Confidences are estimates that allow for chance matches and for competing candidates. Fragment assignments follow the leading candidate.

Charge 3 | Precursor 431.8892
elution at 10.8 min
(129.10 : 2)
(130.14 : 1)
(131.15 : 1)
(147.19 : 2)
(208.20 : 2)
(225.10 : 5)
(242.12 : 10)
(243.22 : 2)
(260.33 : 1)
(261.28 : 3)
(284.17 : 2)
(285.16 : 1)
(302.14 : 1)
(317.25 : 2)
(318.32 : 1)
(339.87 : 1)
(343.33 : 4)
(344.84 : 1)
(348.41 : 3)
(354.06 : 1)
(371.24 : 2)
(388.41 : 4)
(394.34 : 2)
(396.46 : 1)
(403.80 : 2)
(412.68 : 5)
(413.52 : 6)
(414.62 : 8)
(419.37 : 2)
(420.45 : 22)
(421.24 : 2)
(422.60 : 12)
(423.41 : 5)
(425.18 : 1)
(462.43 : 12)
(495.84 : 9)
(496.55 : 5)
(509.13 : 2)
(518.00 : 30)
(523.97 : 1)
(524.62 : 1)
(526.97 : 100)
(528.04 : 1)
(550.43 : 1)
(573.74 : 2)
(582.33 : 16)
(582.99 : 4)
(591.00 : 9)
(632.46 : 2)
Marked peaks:
b2-NH3: 225.10
b2: 242.12
y6++: 348.41
b3: 371.24
y10+++: 394.34
y7++: 412.68
y8++: 462.43
y9-H2O++: 518.00
y9++: 526.97
y10++: 591.00
Assignment: LQEVETNHPAR (near certain, 99%)
Molecular formula: C54H88N18O19 | Theoretical neutral mass: 1292.6473 Da | Backbone bonds with an ion: 5 of 10 | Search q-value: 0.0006 | Residues whose order the peaks leave open: T6-R11

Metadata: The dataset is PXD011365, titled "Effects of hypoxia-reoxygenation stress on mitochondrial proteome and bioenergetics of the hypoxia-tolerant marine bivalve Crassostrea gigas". Organism(s): Magallana gigas. Recorded for this sample: material: gill mitochondria. Cleaved with trypsin. These are CID spectra. Fragment m/z values are accurate only to about 0.5.